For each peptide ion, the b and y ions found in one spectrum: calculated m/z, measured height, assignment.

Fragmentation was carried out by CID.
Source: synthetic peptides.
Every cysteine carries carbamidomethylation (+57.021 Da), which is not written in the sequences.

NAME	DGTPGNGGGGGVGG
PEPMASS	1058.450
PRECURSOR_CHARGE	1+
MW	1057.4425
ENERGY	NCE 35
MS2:
[517.237]=3 y8, [599.242]=1 b7, [631.279]=1 y9, [688.301]=1 y10, [770.306]=2 b10, [785.354]=100 y11
[827.328]=3 b11, [886.401]=7 y12, [926.396]=21 b12, [943.423]=2 y13, [983.418]=7 b13

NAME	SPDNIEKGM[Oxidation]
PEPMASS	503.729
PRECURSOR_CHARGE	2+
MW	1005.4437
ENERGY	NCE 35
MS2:
[166.053]=2 y1, [185.092]=10 b2, [223.075]=7 y2, [240.610]=3 y4++, [297.152]=1 y5++, [300.119]=9 b3
[351.170]=18 y3, [354.173]=1 y6++, [392.695]=6 b7++, [411.687]=4 y7++, [414.162]=16 b4, [421.206]=4 b8++
[460.213]=55 y8++, [480.212]=100 y4, [527.246]=22 b5, [593.296]=27 y5, [656.289]=7 b6, [707.339]=21 y6
[784.384]=6 b7, [822.366]=19 y7, [841.405]=7 b8

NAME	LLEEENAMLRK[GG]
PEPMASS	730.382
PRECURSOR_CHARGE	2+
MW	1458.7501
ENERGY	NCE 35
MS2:
[227.175]=8 b2, [261.156]=38 y1, [356.218]=18 b3, [417.257]=100 y2, [423.734]=4 y6++, [485.261]=21 b4
[488.256]=5 y7++, [530.341]=73 y3, [552.777]=8 y8++, [600.308]=14 b10++, [614.303]=23 b5, [617.298]=60 y9++
[661.381]=84 y4, [673.840]=70 y10++, [799.383]=19 b7, [846.461]=67 y6, [930.424]=19 b8, [975.504]=47 y7
[1043.508]=21 b9, [1104.547]=50 y8, [1199.609]=51 b10, [1233.589]=27 y9

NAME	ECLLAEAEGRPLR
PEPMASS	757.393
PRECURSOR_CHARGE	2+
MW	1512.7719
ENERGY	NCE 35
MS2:
[288.203]=3 y2, [290.081]=8 b2, [385.256]=53 y3, [399.733]=11 y7++, [403.165]=9 b3, [464.254]=2 y8++
[499.773]=5 y9++, [516.249]=4 b4, [541.357]=2 y4, [556.315]=14 y10++, [565.269]=2 b10++, [587.286]=8 b5
[598.378]=59 y5, [612.857]=14 y11++, [613.795]=6 b11++, [670.337]=3 b12++, [692.872]=100 y12++, [716.328]=15 b6
[727.421]=13 y6, [787.365]=6 b7, [798.458]=29 y7, [916.408]=10 b8, [927.501]=9 y8, [973.430]=2 b9
[998.538]=11 y9, [1111.622]=14 y10, [1129.531]=33 b10, [1224.706]=2 y11, [1226.583]=2 b11, [1339.667]=26 b12

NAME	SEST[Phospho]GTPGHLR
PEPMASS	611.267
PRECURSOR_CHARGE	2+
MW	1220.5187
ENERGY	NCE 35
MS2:
[175.119]=1 y1, [217.082]=7 b2, [288.203]=5 y2, [290.172]=1 y5++, [304.114]=3 b3, [369.206]=2 y7++
[425.262]=4 y3, [459.713]=7 y8++, [467.669]=1 b9++, [482.283]=22 y4, [485.128]=12 b4, [503.229]=47 y9++
[524.211]=1 b10++, [542.149]=3 b5, [567.751]=3 y10++, [579.336]=100 y5, [643.197]=2 b6, [737.405]=3 y7
[740.250]=2 b7, [918.419]=5 y8, [934.330]=4 b9, [1005.451]=8 y9, [1047.414]=3 b10

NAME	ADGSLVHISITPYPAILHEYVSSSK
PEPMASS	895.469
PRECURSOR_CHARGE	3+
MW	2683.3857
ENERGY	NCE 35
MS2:
[321.177]=2 y3, [408.209]=9 y4, [444.209]=2 b5, [468.725]=8 y8++, [497.272]=1 b10++, [507.277]=5 y5
[525.267]=10 y9++, [543.277]=5 b6, [547.796]=2 b11++, [581.809]=5 y10++, [596.322]=5 b12++, [617.327]=2 y11++
[665.854]=42 y12++, [670.341]=12 y6, [677.854]=2 b13++, [680.336]=23 b7, [726.380]=3 b14++, [747.385]=12 y13++
[761.899]=8 b15++, [793.420]=39 b8, [795.912]=65 y14++, [799.383]=23 y7, [818.441]=5 b16++, [846.436]=39 y15++
[874.983]=4 b17++, [880.452]=9 b9, [902.978]=4 y16++, [936.442]=55 y8, [943.512]=8 b18++, [946.494]=88 y17++
[993.536]=13 b10, [1003.036]=47 y18++, [1008.033]=7 b19++, [1049.526]=37 y9, [1071.565]=100 y19++, [1089.565]=9 b20++
[1094.584]=26 b11, [1121.099]=18 y20++, [1139.099]=7 b21++, [1162.610]=12 y10, [1182.615]=6 b22++, [1226.131]=3 b23++
[1233.647]=9 y11, [1269.647]=3 b24++, [1330.700]=43 y12, [1354.700]=28 b13, [1493.763]=3 y13, [1522.790]=4 b15
[1590.816]=14 y14, [1635.874]=4 b16, [1691.864]=4 y15, [1748.958]=3 b17, [1891.980]=2 y17